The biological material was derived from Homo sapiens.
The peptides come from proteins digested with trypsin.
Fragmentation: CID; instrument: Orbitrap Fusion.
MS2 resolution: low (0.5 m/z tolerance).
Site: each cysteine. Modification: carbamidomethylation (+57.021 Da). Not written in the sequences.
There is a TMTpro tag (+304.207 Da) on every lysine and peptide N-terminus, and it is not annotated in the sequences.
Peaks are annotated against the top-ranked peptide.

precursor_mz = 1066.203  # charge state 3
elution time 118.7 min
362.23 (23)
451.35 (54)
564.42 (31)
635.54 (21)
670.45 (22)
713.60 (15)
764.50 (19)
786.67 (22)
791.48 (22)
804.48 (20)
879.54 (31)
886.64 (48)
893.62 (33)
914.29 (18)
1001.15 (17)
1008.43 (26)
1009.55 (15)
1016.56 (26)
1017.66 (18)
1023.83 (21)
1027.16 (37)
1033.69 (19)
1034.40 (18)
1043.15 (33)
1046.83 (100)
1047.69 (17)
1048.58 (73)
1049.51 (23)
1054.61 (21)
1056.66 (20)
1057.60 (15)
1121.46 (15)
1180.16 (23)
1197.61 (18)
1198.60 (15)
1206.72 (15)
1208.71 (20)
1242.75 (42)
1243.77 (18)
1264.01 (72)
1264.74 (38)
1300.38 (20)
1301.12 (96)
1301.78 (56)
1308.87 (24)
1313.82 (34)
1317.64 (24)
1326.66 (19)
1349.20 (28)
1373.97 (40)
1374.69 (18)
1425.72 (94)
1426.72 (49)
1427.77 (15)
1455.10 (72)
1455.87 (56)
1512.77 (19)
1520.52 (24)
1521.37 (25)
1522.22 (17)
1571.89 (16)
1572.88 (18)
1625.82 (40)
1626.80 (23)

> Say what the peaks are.
y1+ 451.35; y2+ 564.42; y3+ 635.54; y4+ 764.50; y5+ 893.62; y6+ 1056.66; y8+ 1242.75; y11+ 1571.89; y11++ 786.67; y13++ 886.64; y20++ 1308.87; b7+ 1197.61; b8+ 1326.66; b9+ 1425.72; b9++ 713.60; b10+ 1512.77; b11+ 1625.82; b13++ 914.29; b21++ 1373.97; b11-H2O++ 804.48; y6+ iso1 1057.60; b7+ iso1 1198.60; y8+ iso1 1243.77; b9+ iso1 1426.72; y11+ iso1 1572.88; b11+ iso1 1626.80

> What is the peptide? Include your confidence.
YLDEENEEVSINSQGEYEEALK
Certainty: 0.99